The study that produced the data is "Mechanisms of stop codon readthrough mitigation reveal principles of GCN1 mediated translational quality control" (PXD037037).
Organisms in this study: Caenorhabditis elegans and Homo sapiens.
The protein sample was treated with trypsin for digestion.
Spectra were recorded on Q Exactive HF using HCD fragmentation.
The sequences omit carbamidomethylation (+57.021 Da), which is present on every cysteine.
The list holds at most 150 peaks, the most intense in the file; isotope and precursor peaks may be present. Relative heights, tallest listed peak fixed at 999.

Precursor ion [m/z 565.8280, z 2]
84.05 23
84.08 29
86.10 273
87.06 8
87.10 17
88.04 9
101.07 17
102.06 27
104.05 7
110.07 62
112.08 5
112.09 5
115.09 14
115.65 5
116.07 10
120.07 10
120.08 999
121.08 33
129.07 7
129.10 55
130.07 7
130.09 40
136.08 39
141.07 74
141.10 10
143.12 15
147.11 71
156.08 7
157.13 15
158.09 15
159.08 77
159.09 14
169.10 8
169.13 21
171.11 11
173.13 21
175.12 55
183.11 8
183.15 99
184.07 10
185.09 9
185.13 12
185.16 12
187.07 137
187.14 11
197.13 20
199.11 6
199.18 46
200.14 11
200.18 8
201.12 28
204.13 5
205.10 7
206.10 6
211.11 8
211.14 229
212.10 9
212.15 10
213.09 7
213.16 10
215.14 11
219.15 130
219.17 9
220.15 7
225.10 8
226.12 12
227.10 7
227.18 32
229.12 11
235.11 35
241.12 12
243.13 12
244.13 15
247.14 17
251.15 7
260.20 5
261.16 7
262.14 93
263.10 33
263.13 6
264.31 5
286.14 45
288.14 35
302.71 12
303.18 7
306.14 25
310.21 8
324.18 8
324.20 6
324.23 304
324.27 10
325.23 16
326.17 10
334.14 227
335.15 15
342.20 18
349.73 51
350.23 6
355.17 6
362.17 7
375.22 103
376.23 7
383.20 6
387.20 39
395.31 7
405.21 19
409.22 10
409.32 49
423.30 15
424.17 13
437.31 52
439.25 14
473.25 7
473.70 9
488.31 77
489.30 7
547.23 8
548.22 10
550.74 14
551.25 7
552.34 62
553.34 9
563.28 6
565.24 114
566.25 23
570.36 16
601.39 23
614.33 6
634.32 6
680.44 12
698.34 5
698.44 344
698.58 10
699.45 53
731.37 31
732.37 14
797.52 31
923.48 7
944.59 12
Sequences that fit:
* ADFVPLLIDK: 0.99
Explained intensity: 75%
Bond coverage: 8 of 9
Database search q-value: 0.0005
Taxon: Caenorhabditis elegans
Neutral mass: 1129.641 Da
Residues the ladder does not order: A1-D2
Fragment assignments:
84.08  immonium K-NH3
86.10  immonium L/I
87.10  immonium L/I M+1
88.04  immonium D
120.08  immonium F
121.08  immonium F M+1
129.10  y1-H2O
130.09  y1-NH3
147.11  y1
159.08  a2
169.13  internal VP-CO
183.15  internal PL-CO
187.07  b2
197.13  internal VP
199.18  internal LL-CO
200.18  internal LL-CO M+1
201.12  internal ID-CO
211.14  internal PL
212.15  internal PL M+1
219.15  internal FV-CO
220.15  internal FV-CO M+1
227.18  internal LL
229.12  internal ID
235.11  internal DF-CO
244.13  y2-H2O
247.14  internal FV
262.14  y2
263.10  internal DF
306.14  a3
310.21  internal VPL
324.23  internal PLL
325.23  internal PLL M+1
334.14  b3
335.15  b3 M+1
342.20  internal LID
349.73  y6^2
350.23  y6^2 M+1
362.17  internal DFV
375.22  y3
376.23  y3 M+1
423.30  internal VPLL
437.31  internal PLLI
488.31  y4
552.34  internal PLLID
553.34  internal PLLID M+1
601.39  y5
680.44  y6-H2O
698.44  y6
699.45  y6 M+1
797.52  y7
944.59  y8